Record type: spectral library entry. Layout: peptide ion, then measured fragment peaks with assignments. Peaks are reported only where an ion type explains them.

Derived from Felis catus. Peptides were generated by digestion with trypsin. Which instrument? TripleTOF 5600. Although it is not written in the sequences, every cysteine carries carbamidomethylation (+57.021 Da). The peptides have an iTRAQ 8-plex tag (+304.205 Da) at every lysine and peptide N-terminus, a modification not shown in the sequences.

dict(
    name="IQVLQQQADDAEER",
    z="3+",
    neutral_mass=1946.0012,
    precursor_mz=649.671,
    mz=np.array([101.072, 158.092, 175.120, 185.165, 213.161, 242.151, 302.098, 304.161, 305.212, 390.300, 418.293, 504.245, 518.358, 546.352, 617.427, 619.261, 645.420, 734.302, 758.510, 805.325, 915.366, 916.355, 933.407, 1043.432, 1061.435, 1172.492]),
    rel=np.array([5, 10, 18, 4, 4, 5, 6, 18, 15, 6, 52, 32, 7, 100, 12, 19, 55, 9, 10, 21, 8, 4, 8, 11, 5, 7]),
    label=["imm(Q)", "y1-NH3", "y1", "internal-VL-CO", "internal-VL", "internal-LQ", "internal-ADD", "y2", "intact tag", "a1", "b1", "y4", "a2", "b2", "a3", "y5", "b3", "y6", "b4", "y7", "y8-H2O", "y8-NH3", "y8", "y9-H2O", "y9", "y10-NH3"]
)
Estimated probability: 0.99

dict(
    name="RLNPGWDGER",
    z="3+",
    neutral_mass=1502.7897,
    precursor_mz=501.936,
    mz=np.array([112.086, 159.089, 175.119, 361.184, 421.764, 456.187, 461.316, 476.214, 557.367, 660.444, 662.293, 671.408, 688.446, 719.319, 816.379, 842.519, 1000.603, 1028.602, 1043.485, 1200.636]),
    rel=np.array([11, 45, 76, 100, 24, 37, 17, 35, 20, 11, 32, 34, 19, 20, 21, 12, 11, 11, 15, 23]),
    label=["imm(R-NH3)", "imm(W)", "y1", "y3", "b5++", "internal-PGWD", "b1", "y4", "b2-NH3", "a3", "y5", "b3-NH3", "b3", "y6", "y7", "b5", "a6", "b6", "y9", "b8"]
)
Estimated probability: 0.99

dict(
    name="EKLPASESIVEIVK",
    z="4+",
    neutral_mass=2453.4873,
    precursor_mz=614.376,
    mz=np.array([305.213, 434.255, 451.322, 550.382, 663.471, 792.500, 866.550, 979.643, 1363.801, 1432.818, 1450.823, 1545.897, 1563.890]),
    rel=np.array([25, 15, 100, 43, 18, 12, 13, 60, 23, 44, 51, 19, 17]),
    label=["intact tag", "b1", "y1", "y2", "y3", "y4", "b2", "b3", "b7", "b8-H2O", "b8", "b9-H2O", "b9"]
)
Estimated probability: 0.99

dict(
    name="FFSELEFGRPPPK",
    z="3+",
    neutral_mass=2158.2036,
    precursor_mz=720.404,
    mz=np.array([305.214, 323.216, 451.317, 452.280, 548.370, 686.375, 815.412, 928.510, 1057.533, 1231.694, 1344.801]),
    rel=np.array([39, 86, 100, 43, 41, 39, 80, 27, 40, 44, 36]),
    label=["intact tag", "y3++", "y1", "b1", "y2", "b3", "b4", "b5", "b6", "y8", "y9"]
)
Estimated probability: 0.99

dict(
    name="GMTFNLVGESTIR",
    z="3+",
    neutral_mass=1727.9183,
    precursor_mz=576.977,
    mz=np.array([157.097, 158.094, 175.119, 187.071, 262.117, 271.176, 288.202, 305.211, 362.234, 476.280, 493.282, 566.327, 594.317, 605.321, 644.340, 645.312, 662.349, 723.381, 741.404, 761.422, 827.443, 855.428, 968.525]),
    rel=np.array([6, 10, 31, 16, 8, 6, 6, 13, 49, 25, 22, 9, 23, 10, 6, 6, 100, 6, 12, 37, 9, 44, 8]),
    label=["internal-VG", "y1-NH3", "y1", "internal-GE", "internal-FN", "y2-NH3", "y2", "intact tag", "b1", "y4", "b2", "a3", "b3", "y5", "y6-H2O", "y6-NH3", "y6", "b4-H2O", "b4", "y7", "a5", "b5", "b6"]
)
Estimated probability: 0.99

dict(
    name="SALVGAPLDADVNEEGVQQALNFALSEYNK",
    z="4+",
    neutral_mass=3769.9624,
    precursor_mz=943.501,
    mz=np.array([136.076, 183.147, 211.143, 228.134, 302.096, 305.211, 326.172, 392.244, 397.205, 445.277, 451.317, 463.275, 548.378, 565.362, 576.359, 675.433, 728.416, 732.462, 803.490, 857.462, 1013.615, 1057.570, 1128.607, 1128.648, 1314.721, 1389.735]),
    rel=np.array([5, 10, 7, 7, 6, 6, 32, 13, 7, 6, 15, 22, 9, 22, 41, 50, 15, 49, 100, 5, 5, 14, 9, 10, 14, 5]),
    label=["imm(Y)", "internal-PL-CO", "internal-PL", "internal-VQ", "internal-DAD", "intact tag", "internal-PLD", "b1", "internal-APLD", "b2-H2O", "y1", "b2", "a3", "y2", "b3", "b4", "y3", "b5", "b6", "y4", "b8", "y6", "y7", "b9", "b11", "y9"]
)
Estimated probability: 0.99